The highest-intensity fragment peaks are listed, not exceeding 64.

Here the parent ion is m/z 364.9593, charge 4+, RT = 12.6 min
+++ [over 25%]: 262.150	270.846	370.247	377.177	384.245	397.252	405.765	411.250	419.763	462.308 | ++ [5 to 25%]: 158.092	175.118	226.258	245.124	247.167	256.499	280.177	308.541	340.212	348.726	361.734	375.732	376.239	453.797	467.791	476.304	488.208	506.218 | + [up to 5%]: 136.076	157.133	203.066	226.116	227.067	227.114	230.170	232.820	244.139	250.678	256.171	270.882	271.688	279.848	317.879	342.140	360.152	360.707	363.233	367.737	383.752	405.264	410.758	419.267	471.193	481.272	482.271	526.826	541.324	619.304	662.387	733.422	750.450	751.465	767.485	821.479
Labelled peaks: 175.12 -> y1, 262.15 -> y2, 377.18 -> y3, 506.22 -> y4, 619.30 -> y5, 271.69 -> b2^2, 348.73 -> b4^2, 232.82 -> b4^3, 767.49 -> b5, 384.25 -> b5^2, 256.50 -> b5^3, 419.76 -> b6^2, 280.18 -> b6^3, 476.30 -> b7^2, 158.09 -> y1-17, 244.14 -> y2-18, 245.12 -> y2-17, 360.15 -> y3-17, 488.21 -> y4-18, 340.21 -> b4-17^2, 750.45 -> b5-17, 375.73 -> b5-17^2, 410.76 -> b6-18^2, 411.25 -> b6-17^2, 467.79 -> b7-17^2, 360.71 -> precursor-17^4, 203.07 -> DS internal, 226.12 -> PGA internal, 230.17 -> cleaved tag
Proposed peptides: {"[TMT6plex]-RRPGAALEDSR": "99%"}
Molecular formula: C57[13C]4H106N21[15N]O19
Matched intensity: 52%
Cleavages seen: 8 of 10
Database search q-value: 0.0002
Species: Homo sapiens
Observed mass: 1455.808 Da
Order not fixed by the main ion series: R1-R2, P3-G4

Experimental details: Sample source (organism): Homo sapiens. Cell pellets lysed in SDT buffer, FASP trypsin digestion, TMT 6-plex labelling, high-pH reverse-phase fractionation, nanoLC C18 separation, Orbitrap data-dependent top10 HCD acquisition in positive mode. Recorded for this sample: strain: SaOS-2; material: osteosarcoma cells; tmt mix: MST4 overexpression and empty vector control, three replicates each. The enzyme used for digestion was trypsin. The instrument in this experiment was Orbitrap Fusion; ions were fragmented by HCD.